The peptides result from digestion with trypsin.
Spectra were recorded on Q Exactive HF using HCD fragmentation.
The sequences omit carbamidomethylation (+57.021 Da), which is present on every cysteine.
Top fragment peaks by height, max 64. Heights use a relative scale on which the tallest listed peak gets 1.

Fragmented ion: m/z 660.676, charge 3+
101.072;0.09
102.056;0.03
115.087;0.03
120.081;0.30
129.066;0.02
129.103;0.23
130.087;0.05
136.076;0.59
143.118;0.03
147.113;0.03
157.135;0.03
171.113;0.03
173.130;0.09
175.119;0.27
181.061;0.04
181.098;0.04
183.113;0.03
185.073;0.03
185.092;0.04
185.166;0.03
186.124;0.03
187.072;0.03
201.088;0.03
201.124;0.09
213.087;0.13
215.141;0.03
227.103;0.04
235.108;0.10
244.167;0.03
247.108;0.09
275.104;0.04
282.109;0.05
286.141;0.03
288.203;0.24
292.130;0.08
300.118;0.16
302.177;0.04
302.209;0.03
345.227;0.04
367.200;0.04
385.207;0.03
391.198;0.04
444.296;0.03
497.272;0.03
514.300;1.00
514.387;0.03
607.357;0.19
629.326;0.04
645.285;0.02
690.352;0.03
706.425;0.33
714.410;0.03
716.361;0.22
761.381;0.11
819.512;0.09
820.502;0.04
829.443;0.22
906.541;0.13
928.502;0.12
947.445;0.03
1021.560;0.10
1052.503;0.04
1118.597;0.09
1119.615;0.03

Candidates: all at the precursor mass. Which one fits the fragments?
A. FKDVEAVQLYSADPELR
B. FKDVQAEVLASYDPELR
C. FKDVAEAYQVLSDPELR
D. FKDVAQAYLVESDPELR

Candidate C: FKDVAEAYQVLSDPELR. Ion matches (b and y): 6 for A, 5 for B, 11 for C and 6 for D.

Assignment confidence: 99%
Identified fragments:
101.072  immonium Q
102.056  immonium E
120.081  immonium F
136.076  immonium Y
143.118  internal VA-CO
171.113  internal VA
175.119  y1+
185.092  internal DP-CO
201.088  internal AE
213.087  internal DP
227.103  internal PE
235.108  internal AY
282.109  internal SDP-H2O
286.141  internal DVA
288.203  y2+
292.130  internal YQ
300.118  internal SDP
391.198  b3+
497.272  y4-NH3+
514.300  y4+
629.326  y5+
690.352  b6+
716.361  y6+
761.381  b7+
829.443  y7+
928.502  y8+
1052.503  b9+
Likely interfering peptide: LSPDSIVYVGLR, charge 2, m/z 659.87; its peaks: b2+ 201.124, y3+ 345.227, y4+ 444.296, y5+ 607.357, y6+ 706.425, y7+ 819.512, y8+ 906.541